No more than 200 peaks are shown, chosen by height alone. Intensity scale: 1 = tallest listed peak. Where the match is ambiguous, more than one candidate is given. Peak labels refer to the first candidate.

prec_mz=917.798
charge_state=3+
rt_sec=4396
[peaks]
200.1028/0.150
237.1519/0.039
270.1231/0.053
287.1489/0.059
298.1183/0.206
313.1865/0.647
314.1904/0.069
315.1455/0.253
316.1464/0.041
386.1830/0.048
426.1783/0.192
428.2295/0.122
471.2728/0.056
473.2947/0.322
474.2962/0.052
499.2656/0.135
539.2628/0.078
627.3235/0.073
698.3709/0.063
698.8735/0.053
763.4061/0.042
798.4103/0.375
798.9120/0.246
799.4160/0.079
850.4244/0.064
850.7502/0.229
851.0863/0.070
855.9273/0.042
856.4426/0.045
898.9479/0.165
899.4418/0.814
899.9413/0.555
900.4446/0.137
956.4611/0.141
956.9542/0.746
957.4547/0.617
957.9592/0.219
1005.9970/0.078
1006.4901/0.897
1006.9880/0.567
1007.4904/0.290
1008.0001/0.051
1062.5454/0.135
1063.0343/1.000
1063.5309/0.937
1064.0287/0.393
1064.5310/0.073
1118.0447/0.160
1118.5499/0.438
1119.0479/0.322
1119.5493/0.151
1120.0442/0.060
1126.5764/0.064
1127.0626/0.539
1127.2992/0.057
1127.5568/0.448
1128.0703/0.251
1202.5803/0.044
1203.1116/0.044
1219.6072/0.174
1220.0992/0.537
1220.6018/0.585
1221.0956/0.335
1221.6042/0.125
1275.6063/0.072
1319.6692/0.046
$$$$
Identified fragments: 473.2947 [y4], 237.1519 [y4^2], 698.3709 [y12^2], 798.4103 [y14^2 +AE], 855.9273 [y15^2 +N[Deamidated]], 899.4418 [y16^2 +S], 956.9542 [y17^2 +D], 1006.4901 [y18^2 +V], 1063.0343 [y19^2 +L], 1127.0626 [y20^2 +Q], 1220.0992 [y21^2 +W], 313.1865 [b3 +IAQ], 499.2656 [b4 +W], 627.3235 [b5 +Q], 1118.0447 [y20-H2O^2], 1118.5499 [y20-NH3^2], 1275.6063 [y22-NH3^2], 471.2728 [a4], 200.1028 [int. AQ], 287.1489 [int. QW-CO], 315.1455 [int. QW], 386.1830 [int. AQW], 428.2295 [int. WQL], 314.1904 [b3 iso1], 316.1464 [int. QW iso1], 474.2962 [y4 iso1], 698.8735 [y12^2 iso1], 798.9120 [y14^2 iso1], 799.4160 [y14^2 iso2], 899.9413 [y16^2 iso1], 900.4446 [y16^2 iso2], 957.4547 [y17^2 iso1], 957.9592 [y17^2 iso2], 1006.9880 [y18^2 iso1], 1007.4904 [y18^2 iso2], 1008.0001 [y18^2 iso3], 1063.5309 [y19^2 iso1], 1064.0287 [y19^2 iso2], 1064.5310 [y19^2 iso3], 1119.0479 [y20-NH3^2 iso1], 1119.5493 [y20-NH3^2 iso2], 1120.0442 [y20-NH3^2 iso3], 1127.5568 [y20^2 iso1], 1220.6018 [y21^2 iso1], 1221.0956 [y21^2 iso2], 1221.6042 [y21^2 iso3]
Best match: IAQWQLVDSN[Deamidated]AEALSFFELDAARR [probable, 90%]
Modified residues: deamidation on N10
Molecular formula: C123H187N33O39
Explained intensity: 87%
Bond coverage: 10 of 23
Organism: Caulobacter vibrioides
Precursor neutral mass: 2750.372 Da
Stretches of unproven order: I1-Q3, A11-E12, A13-D20, A21-R24

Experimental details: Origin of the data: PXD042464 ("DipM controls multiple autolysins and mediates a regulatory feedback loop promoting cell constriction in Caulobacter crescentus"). The sample was taken from Caulobacter vibrioides. Sample conditions: strain: NA1000 derivative; material: cells; extract: anti-FLAG co-immunoprecipitation after formaldehyde crosslinking. Proteins were subjected to digestion with trypsin. Mass spectrometer Q Exactive Plus, fragmentation HCD.